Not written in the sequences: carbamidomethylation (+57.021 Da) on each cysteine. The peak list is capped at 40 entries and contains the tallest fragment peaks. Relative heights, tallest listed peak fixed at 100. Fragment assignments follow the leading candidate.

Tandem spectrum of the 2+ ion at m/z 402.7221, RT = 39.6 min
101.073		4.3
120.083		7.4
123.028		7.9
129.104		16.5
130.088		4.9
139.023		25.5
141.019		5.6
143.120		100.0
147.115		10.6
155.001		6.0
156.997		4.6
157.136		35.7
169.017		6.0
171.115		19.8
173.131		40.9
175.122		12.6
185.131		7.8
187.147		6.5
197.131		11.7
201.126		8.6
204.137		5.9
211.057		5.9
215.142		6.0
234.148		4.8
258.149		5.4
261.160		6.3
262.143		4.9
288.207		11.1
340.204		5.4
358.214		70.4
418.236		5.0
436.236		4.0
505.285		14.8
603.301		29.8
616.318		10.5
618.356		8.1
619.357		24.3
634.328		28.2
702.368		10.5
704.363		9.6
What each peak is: 147.115: y(1), 204.137: y(2), 261.160: y(3), 358.214: y(4), 505.285: y(5), 634.328: y(6), 171.115: b(2), 129.104: y(1)-H2O, 130.088: y(1)-NH3, 340.204: y(4)-H2O, 616.318: y(6)-H2O, 143.120: a(2), 120.083: immonium F
Call: GIEFPGGK (secure)
Molecular formula: C37H57N9O11
Theoretical neutral mass: 803.4178 Da
Mass error: +14.8 ppm
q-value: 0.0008
Neutral mass: 803.430 Da

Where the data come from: Sample conditions: material: bacterial cells; medium: meat simulation medium; time: exponential growth phase. Digestion: trypsin. Instrument used: Q Exactive HF-X. Fragmentation used: HCD.